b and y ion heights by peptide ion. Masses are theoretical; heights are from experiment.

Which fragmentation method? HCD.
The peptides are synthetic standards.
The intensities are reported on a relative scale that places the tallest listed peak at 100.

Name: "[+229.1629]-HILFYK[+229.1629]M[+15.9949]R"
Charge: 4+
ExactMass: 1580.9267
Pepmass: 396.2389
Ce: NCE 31
ms2:
  - [175.119, 6, "y1"]
  - [184.118, 13, "b1++"]
  - [240.660, 5, "b2++"]
  - [297.202, 4, "b3++"]
  - [340.210, 1, "y3++"]
  - [367.229, 100, "b1"]
  - [421.741, 10, "y4++"]
  - [480.313, 42, "b2"]
  - [495.276, 34, "y5++"]
  - [551.818, 17, "y6++"]
  - [593.397, 7, "b3"]
  - [608.360, 1, "y7++"]
  - [740.466, 1, "b4"]

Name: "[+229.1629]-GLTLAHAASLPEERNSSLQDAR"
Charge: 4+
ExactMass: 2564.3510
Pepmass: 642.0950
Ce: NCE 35
ms2:
  - [175.119, 16, "y1"]
  - [246.156, 78, "y2"]
  - [287.192, 1, "b1"]
  - [361.183, 2, "y3"]
  - [400.276, 5, "b2"]
  - [411.755, 49, "b6++"]
  - [447.274, 24, "b7++"]
  - [482.793, 15, "b8++"]
  - [501.323, 19, "b3"]
  - [523.771, 6, "y9++"]
  - [526.309, 13, "b9++"]
  - [582.851, 2, "b10++"]
  - [588.292, 20, "y10++"]
  - [602.326, 3, "y5"]
  - [614.407, 40, "b4"]
  - [627.645, 18, "y17+++"]
  - [685.445, 100, "b5"]
  - [701.339, 21, "y12++"]
  - [757.882, 5, "y13++"]
  - [774.075, 5, "b20+++"]
  - [776.390, 4, "y7"]
  - [801.398, 28, "y14++"]
  - [822.503, 4, "b6"]
  - [836.916, 60, "y15++"]
  - [872.435, 72, "y16++"]
  - [890.433, 5, "y8"]
  - [940.964, 12, "y17++"]
  - [976.483, 7, "y18++"]

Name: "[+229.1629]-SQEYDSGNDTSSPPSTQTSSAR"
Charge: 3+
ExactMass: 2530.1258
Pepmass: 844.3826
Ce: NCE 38
ms2:
  - [175.119, 8, "y1"]
  - [317.202, 5, "b1"]
  - [333.188, 4, "y3"]
  - [420.220, 5, "y4"]
  - [445.261, 8, "b2"]
  - [467.733, 19, "y9++"]
  - [516.259, 100, "y10++"]
  - [521.268, 10, "y5"]
  - [574.303, 34, "b3"]
  - [649.326, 7, "y6"]
  - [737.367, 26, "b4"]
  - [750.374, 9, "y7"]
  - [837.406, 11, "y8"]
  - [852.394, 51, "b5"]
  - [934.459, 47, "y9"]
  - [939.426, 17, "b6"]
  - [996.447, 11, "b7"]
  - [1031.512, 82, "y10"]
  - [1110.490, 8, "b8"]
  - [1118.544, 18, "y11"]
  - [1205.576, 15, "y12"]
  - [1225.517, 13, "b9"]
  - [1326.565, 5, "b10"]
  - [1413.597, 3, "b11"]

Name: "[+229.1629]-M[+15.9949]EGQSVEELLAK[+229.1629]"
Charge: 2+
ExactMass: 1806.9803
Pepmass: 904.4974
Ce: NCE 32
ms2:
  - [376.276, 100, "y1"]
  - [377.206, 24, "b1"]
  - [447.313, 94, "y2"]
  - [506.248, 26, "b2"]
  - [560.397, 59, "y3"]
  - [563.270, 8, "b3"]
  - [673.481, 45, "y4"]
  - [691.328, 18, "b4"]
  - [778.360, 13, "b5"]
  - [802.524, 37, "y5"]
  - [877.429, 16, "b6"]
  - [931.566, 49, "y6"]
  - [1006.471, 14, "b7"]
  - [1030.635, 24, "y7"]
  - [1117.667, 34, "y8"]
  - [1135.514, 21, "b8"]
  - [1245.725, 7, "y9"]
  - [1248.598, 18, "b9"]
  - [1302.747, 34, "y10"]
  - [1361.682, 16, "b10"]
  - [1431.789, 24, "y11"]

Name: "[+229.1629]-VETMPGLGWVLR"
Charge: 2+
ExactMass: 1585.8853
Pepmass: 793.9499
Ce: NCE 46
ms2:
  - [175.119, 81, "y1"]
  - [288.203, 10, "y2"]
  - [329.239, 41, "b1"]
  - [458.281, 100, "b2"]
  - [559.329, 53, "b3"]
  - [573.351, 4, "y4"]
  - [630.372, 6, "y5"]
  - [690.369, 50, "b4"]
  - [743.456, 5, "y6"]
  - [787.422, 5, "b5"]
  - [844.444, 32, "b6"]
  - [897.531, 23, "y8"]
  - [957.528, 12, "b7"]
  - [1014.549, 23, "b8"]
  - [1028.571, 8, "y9"]
  - [1129.619, 9, "y10"]
  - [1258.661, 11, "y11"]

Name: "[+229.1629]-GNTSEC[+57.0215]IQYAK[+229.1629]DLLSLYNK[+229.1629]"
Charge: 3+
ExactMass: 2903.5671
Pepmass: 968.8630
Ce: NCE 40
ms2:
  - [287.192, 21, "b1"]
  - [376.276, 57, "y1"]
  - [401.235, 30, "b2"]
  - [490.319, 54, "y2"]
  - [502.282, 26, "b3"]
  - [589.314, 27, "b4"]
  - [653.382, 54, "y3"]
  - [718.357, 56, "b5"]
  - [766.466, 28, "y4"]
  - [776.479, 7, "y9++"]
  - [811.998, 7, "y10++"]
  - [853.498, 58, "y5"]
  - [855.948, 15, "b11++"]
  - [878.388, 74, "b6"]
  - [893.529, 5, "y11++"]
  - [913.461, 100, "b12++"]
  - [957.559, 4, "y12++"]
  - [966.582, 27, "y6"]
  - [970.003, 23, "b13++"]
  - [991.472, 37, "b7"]
  - [1014.101, 2, "y13++"]
  - [1026.545, 16, "b14++"]
  - [1070.061, 11, "b15++"]
  - [1079.666, 25, "y7"]
  - [1094.116, 3, "y14++"]
  - [1119.530, 50, "b8"]
  - [1194.693, 19, "y8"]
  - [1202.153, 2, "y16++"]
  - [1208.135, 3, "b17++"]
  - [1265.157, 2, "b18++"]
  - [1282.594, 23, "b9"]
  - [1353.631, 16, "b10"]
  - [1551.951, 4, "y9"]
  - [1622.988, 3, "y10"]
  - [1786.052, 2, "y11"]
  - [1825.916, 3, "b12"]

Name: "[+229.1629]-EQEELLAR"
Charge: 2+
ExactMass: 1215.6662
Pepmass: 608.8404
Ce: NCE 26
ms2:
  - [175.119, 100, "y1"]
  - [246.156, 9, "y2"]
  - [359.213, 38, "b1"]
  - [472.324, 58, "y4"]
  - [487.271, 9, "b2"]
  - [601.367, 39, "y5"]
  - [616.314, 40, "b3"]
  - [730.409, 10, "y6"]
  - [745.357, 81, "b4"]
  - [858.468, 90, "y7"]
  - [971.525, 53, "b6"]
  - [1042.562, 59, "b7"]